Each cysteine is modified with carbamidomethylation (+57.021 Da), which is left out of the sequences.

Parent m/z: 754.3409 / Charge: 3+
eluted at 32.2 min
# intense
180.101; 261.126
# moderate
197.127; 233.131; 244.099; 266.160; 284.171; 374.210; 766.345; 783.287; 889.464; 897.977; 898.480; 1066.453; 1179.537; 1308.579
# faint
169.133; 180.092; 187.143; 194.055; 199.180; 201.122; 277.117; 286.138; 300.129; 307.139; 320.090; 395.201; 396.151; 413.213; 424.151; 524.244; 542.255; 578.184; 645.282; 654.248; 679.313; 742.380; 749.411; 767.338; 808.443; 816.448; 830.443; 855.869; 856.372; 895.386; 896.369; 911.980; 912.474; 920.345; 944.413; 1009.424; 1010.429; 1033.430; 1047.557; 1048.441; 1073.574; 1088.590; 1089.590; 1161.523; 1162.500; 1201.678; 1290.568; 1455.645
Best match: IM[Oxidation]ILGDM[Oxidation]FELGNESHEEHK
Confidence in the match: confident
Not ruled out: none
Modifications: oxidation on M2 and oxidation on M7 | Chemical formula: C96H149N25O34S2 | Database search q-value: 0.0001
Fragment annotation:
261.126,b2
1066.453,y9
374.210,b3
1179.537,y10
766.345,y6
1308.579,y11
197.127,b2-CH4SO
233.131,a2
266.160,y2-H2O
284.171,y2
320.090,int(GDM[Oxidation])
542.255,y4
1455.645,y12
286.138,int(LGD)
679.313,y5
524.244,y4-H2O
944.413,y16²⁺
895.386,y7
424.151,int(M[Oxidation]FE)
1290.568,y11-H2O
1048.441,y9-H2O
396.151,int(HEE)
1161.523,y10-H2O
395.201,y3-H2O
1010.429,y8 13C
413.213,y3
1009.424,y8
742.380,b7-CH4SO
1162.500,y10-NH3

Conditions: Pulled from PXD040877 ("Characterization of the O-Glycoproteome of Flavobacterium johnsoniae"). Sample species: Flavobacterium johnsoniae UW101. Sample conditions: strain: UW101; material: soluble fraction; extract: SDS-PAGE gel bands, trypsin digest. Protein cleavage by trypsin. MS used: Orbitrap Fusion Lumos.